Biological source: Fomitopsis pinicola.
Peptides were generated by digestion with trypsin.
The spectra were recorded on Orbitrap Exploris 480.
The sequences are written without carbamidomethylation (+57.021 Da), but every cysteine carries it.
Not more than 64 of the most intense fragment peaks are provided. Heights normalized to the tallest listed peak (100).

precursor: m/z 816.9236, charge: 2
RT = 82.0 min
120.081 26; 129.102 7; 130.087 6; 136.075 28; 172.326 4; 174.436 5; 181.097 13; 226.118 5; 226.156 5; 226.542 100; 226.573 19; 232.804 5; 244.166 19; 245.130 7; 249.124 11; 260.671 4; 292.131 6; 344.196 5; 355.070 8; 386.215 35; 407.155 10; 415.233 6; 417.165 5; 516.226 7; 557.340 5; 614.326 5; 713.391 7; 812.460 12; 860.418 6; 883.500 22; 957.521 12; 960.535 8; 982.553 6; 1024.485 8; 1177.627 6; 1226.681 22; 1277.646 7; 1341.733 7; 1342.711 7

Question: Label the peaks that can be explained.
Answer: 120.081 Imm-F; 136.075 Imm-Y; 292.131 b(2); 344.196 internal PFV; 386.215 y(3); 407.155 b(3); 415.233 internal PFVA; 614.326 y(5); 713.391 y(6); 812.460 y(7); 883.500 y(8); 982.553 y(9); 1226.681 y(11); 1341.733 y(12)

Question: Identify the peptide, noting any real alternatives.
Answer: YQDPFVAVVIDPNR
Assignment confidence: 99%
Lower-ranked matches: none in contention